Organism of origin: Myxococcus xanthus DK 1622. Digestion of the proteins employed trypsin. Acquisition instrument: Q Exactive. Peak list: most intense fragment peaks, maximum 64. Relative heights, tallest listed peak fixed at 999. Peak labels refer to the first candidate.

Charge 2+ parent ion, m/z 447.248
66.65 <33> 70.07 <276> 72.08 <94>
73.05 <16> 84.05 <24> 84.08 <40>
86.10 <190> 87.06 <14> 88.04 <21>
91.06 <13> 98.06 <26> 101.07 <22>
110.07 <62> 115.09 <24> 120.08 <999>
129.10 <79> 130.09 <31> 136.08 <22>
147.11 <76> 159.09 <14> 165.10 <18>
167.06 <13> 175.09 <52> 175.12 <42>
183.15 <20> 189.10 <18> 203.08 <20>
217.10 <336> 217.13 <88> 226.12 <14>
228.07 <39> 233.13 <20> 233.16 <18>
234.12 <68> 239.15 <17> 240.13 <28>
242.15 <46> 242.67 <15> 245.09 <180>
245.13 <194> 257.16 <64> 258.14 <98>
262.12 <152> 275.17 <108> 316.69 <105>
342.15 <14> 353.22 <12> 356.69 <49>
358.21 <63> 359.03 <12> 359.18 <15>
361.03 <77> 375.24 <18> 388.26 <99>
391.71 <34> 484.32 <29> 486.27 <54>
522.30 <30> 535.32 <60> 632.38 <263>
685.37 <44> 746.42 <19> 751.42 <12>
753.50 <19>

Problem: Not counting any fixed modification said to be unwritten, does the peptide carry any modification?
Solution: No, none to report.

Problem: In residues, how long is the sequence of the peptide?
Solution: Number of residues: 7.

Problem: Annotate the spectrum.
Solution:
immonium F	120.08
immonium P	70.07
y5	632.38
internal PF	245.13
immonium L/I	86.10
b2-NH3	245.09
b2	262.12
y2	275.17
y5^2+	316.69
y3	388.26
y2-NH3	258.14
internal PF-CO	217.13
y1-H2O	129.10
y1	147.11
a2	234.12
y2-H2O	257.16
internal PFI	358.21
y4	535.32
internal PFIQ	486.27
internal IQ	242.15
immonium K-NH3	84.08
y1-NH3	130.09
immonium Q-NH3	84.05
immonium Q	101.07
y6	746.42
b3-NH3	342.15
immonium N	87.06

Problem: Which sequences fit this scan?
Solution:
1. FNPFIQK | firm, 99%

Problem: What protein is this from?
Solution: Uncharacterized protein (MXAN_6981, Q1CWX8), residues 170 to 176.

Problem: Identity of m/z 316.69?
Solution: m/z 316.69, ion y5^2+, the last 5 residues (PFIQK), charge 2+.

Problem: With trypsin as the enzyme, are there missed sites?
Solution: The peptide contains none.

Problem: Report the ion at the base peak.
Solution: The annotation at m/z 120.08 is immonium F, which stands for the immonium ion of phenylalanine.